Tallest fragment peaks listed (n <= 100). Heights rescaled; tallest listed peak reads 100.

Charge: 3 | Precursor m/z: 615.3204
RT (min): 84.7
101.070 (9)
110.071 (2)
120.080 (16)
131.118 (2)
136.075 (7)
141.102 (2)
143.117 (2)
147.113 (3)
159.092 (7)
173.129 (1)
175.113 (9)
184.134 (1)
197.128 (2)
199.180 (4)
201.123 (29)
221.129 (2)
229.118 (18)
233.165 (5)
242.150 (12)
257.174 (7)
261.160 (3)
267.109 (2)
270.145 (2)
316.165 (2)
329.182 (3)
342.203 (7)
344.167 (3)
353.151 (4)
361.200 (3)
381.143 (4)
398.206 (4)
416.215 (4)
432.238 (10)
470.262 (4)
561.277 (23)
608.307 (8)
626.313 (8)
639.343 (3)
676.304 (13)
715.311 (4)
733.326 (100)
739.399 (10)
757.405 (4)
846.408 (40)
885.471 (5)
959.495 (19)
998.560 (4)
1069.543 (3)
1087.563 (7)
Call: DLLQSSIQLIGDEAWR
Conf.: high
Modifications: none | Elemental formula: C81H130N22O27 | Explained intensity: 78% | Bonds covered: 11 of 15 | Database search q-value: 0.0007 | Measured neutral mass: 1842.939 Da
Ion assignments: 361.20 [y2] | 432.24 [y3] | 561.28 [y4] | 676.30 [y5] | 733.33 [y6] | 846.41 [y7] | 959.50 [y8] | 1087.56 [y9] | 229.12 [b2] | 342.20 [b3] | 470.26 [b4] | 757.41 [b7] | 885.47 [b8] | 998.56 [b9] | 344.17 [y2-NH3] | 715.31 [y6-H2O] | 1069.54 [y9-H2O] | 626.31 [b6-H2O] | 739.40 [b7-H2O] | 201.12 [a2] | 242.15 [int(LQ)] | 329.18 [int(LQS)] | 416.22 [int(LQSS)] | 101.07 [imm Q] | 159.09 [imm W]

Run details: The digestion used trypsin.